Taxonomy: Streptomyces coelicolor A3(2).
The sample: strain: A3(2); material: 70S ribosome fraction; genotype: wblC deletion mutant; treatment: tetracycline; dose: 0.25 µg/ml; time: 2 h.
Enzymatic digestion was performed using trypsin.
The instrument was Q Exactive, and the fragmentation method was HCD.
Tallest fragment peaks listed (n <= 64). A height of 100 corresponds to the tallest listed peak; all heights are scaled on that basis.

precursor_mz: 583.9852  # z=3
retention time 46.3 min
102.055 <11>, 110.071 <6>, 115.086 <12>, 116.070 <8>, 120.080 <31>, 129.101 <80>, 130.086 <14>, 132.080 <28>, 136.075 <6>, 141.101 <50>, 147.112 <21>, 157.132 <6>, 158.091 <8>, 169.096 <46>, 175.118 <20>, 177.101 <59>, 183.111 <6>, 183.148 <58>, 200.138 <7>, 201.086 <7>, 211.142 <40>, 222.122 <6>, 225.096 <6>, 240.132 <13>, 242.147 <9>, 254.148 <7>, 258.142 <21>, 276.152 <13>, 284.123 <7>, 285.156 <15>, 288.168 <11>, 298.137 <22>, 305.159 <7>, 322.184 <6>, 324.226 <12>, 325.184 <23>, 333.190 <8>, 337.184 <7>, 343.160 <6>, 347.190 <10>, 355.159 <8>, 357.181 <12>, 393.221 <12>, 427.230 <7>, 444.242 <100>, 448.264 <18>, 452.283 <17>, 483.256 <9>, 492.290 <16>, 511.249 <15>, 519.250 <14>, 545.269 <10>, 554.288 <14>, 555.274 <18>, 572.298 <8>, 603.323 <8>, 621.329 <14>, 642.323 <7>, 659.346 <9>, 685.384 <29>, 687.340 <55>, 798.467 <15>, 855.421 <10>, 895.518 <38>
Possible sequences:
1. (+57.02)-FKGEPAPAPLLQPAEK | tentative, 55%
2. FK(+57.02)GEPAPAPLLQPAEK | doubtful, 15%
3. other | doubtful, 30%
Peak annotations, assuming the first:
147.112,y1
276.152,y2
347.190,y3
444.242,y4
572.298,y5
685.384,y6
798.467,y7
895.518,y8
448.264,y8(2+)
333.190,b2
519.250,b4
687.340,b6
855.421,b8
129.101,y1-H2O
130.086,y1-NH3
258.142,y2-H2O
554.288,y5-H2O
555.274,y5-NH3
158.091,b2-H2O(2+)
177.101,a1
659.346,a6
141.101,int PA-CO
169.096,int PA
183.148,int PL-CO
201.086,int AE
211.142,int PL
240.132,int APA
242.147,int LQ
284.123,int GEP
298.137,int EPA
324.226,int PLL
337.184,int PAPA
355.159,int GEPA
452.283,int PLLQ
102.055,Imm-E
120.080,Imm-F